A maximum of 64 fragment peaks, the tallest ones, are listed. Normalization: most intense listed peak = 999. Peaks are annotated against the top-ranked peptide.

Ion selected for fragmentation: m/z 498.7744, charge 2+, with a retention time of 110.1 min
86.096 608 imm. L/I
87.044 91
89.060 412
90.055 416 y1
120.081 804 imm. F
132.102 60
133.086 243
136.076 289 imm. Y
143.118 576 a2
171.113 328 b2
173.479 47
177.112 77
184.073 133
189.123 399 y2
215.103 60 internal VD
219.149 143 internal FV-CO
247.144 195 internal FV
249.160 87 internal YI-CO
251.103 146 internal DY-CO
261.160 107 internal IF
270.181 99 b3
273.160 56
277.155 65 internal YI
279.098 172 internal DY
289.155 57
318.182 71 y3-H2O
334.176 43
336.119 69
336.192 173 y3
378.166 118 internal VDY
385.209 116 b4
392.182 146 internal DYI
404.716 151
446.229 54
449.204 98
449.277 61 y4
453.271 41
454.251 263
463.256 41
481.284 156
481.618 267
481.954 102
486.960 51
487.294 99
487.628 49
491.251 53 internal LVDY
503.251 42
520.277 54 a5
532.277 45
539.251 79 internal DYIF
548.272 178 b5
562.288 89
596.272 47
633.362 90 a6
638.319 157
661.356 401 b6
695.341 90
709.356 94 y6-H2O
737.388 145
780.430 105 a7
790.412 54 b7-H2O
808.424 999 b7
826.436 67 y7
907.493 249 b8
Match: GLVDYIFVA, 99%
Elemental formula: C49H73N9O13 | From protein: TBC1 domain family member 5 (TBC1D5, Q92609) | Protein positions: 363-371 | Protein's organism: Homo sapiens

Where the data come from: Sampled organism(s): Homo sapiens. Experimental condition: run type: fraction series; strain: SK-N-MC expressing HLA-A*02:01; material: cells; health: Ewing sarcoma; treatment: interferon gamma; dose: 100 IU/mL; time: 24 h; extract: HLA class I peptides (bb7.2 immunoprecipitation); fraction: 8. The spectra come from peptides that were not subjected to protease digestion. Spectra were recorded on Orbitrap Fusion using HCD fragmentation.